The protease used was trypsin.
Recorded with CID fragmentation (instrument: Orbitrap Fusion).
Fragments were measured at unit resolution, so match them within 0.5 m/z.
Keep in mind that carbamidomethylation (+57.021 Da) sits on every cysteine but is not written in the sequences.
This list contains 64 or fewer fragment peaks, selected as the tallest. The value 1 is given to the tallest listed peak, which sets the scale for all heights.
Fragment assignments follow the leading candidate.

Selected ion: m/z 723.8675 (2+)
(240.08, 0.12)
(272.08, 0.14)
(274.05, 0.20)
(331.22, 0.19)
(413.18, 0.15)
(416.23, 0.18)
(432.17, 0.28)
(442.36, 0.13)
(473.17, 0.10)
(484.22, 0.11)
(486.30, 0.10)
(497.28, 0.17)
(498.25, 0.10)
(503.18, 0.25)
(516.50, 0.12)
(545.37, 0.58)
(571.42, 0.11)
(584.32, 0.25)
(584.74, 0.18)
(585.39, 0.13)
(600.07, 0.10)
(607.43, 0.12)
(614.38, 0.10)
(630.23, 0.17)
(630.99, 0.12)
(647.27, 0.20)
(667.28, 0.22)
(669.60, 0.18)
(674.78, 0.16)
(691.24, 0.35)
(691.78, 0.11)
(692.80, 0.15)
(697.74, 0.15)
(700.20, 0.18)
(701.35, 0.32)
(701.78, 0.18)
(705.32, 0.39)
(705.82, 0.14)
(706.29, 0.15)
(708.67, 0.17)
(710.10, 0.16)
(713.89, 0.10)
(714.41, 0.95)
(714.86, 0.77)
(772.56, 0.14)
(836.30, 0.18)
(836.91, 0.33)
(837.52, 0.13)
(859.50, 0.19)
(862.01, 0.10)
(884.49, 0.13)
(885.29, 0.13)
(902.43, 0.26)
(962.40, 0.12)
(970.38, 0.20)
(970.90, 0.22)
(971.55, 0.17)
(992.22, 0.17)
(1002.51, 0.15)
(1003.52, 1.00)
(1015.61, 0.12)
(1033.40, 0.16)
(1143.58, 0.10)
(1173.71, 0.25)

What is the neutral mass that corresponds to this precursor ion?
1445.720 Da, found by subtracting 1.00728 from the m/z and multiplying the difference by 2.

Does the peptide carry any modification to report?
Negative.

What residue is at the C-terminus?
Arginine [R].

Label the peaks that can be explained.
| m/z | ion |
|---|---|
| 432.17 | y3 +QER |
| 545.37 | y4 +L |
| 701.35 | y6 +GV |
| 772.56 | y7 +A |
| 859.50 | y8 +S |
| 1003.52 | y10 +GS |
| 1173.71 | y12 +GI |
| 274.05 | b2 +LC |
| 331.22 | b3 +G |
| 902.43 | b10 |
| 1015.61 | b11 +L |
| 1143.58 | b12 +Q |
| 884.49 | b10-H2O |
| 416.23 | a4 |
| 714.41 | parent-H2O 2+ |

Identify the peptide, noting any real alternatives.
LCGIGSSAGVLQER - 99%